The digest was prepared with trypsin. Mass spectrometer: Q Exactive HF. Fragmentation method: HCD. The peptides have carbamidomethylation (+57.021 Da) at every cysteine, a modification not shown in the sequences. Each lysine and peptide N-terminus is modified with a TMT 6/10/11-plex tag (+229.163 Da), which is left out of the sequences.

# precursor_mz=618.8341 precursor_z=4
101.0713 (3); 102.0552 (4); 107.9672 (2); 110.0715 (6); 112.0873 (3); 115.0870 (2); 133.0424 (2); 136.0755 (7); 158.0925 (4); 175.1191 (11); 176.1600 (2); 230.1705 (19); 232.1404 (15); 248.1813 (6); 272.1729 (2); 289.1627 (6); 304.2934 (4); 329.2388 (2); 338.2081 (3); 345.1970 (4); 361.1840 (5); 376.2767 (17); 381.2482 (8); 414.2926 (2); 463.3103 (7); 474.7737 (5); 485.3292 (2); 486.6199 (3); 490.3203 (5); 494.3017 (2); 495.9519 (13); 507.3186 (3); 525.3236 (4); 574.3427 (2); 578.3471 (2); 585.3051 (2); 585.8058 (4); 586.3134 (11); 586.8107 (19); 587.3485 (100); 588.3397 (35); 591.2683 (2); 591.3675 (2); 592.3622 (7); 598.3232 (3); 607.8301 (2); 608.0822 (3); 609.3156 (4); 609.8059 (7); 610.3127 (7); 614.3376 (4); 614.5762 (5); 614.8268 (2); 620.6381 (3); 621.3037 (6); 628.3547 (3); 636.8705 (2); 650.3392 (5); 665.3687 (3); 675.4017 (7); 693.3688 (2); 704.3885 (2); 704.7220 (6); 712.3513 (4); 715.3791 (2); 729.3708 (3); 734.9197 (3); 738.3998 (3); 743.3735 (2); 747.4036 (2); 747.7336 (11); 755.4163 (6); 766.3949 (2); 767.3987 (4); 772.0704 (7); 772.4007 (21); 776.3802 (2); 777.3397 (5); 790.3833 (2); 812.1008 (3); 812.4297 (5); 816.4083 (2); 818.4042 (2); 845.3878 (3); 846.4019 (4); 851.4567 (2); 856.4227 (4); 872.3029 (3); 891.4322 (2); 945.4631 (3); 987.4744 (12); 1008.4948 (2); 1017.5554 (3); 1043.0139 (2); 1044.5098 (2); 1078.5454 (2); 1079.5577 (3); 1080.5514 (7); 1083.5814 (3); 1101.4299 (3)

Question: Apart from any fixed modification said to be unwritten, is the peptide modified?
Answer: None.

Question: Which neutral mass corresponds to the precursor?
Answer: 2471.307 Da, from (m/z − 1.00728) × 4.

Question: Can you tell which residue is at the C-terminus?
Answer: R, arginine.

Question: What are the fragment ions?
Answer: 175.1191 y1 +R | 232.1404 y2 +G | 361.1840 y3 +E | 591.2683 y5 +TE | 777.3397 y7 +GE | 987.4744 y9 +PL | 650.3392 y12 2+ +VGR | 743.3735 y14 2+ +GE | 856.4227 y16 2+ +PE | 1078.5454 y18 2+ +SK | 381.2482 b3 2+ +SSK | 494.3017 b5 2+ +PE | 636.8705 b8 2+ +GEV | 665.3687 b9 2+ +G | 495.9519 b10 3+ +R | 704.7220 b16 3+ | 747.7336 b17 3+ +E | 158.0925 y1-NH3 | 628.3547 b8-NH3 2+ | 734.9197 b10-NH3 2+ | 614.3376 p-H2O 4+ | 614.5762 p-NH3 4+ | 102.0552 imm E | 112.0873 imm R-NH3 | 230.1705 cleaved tag | 614.8268 p-NH3 4+ M+1

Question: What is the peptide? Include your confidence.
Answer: SSKPEGEVGRPLGETEEGR
Confidence in the match: 99%
Other contenders: -

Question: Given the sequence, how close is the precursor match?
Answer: The expected m/z is 618.8328, making the error +2.1 ppm.

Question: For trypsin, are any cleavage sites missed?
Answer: No missed cleavages.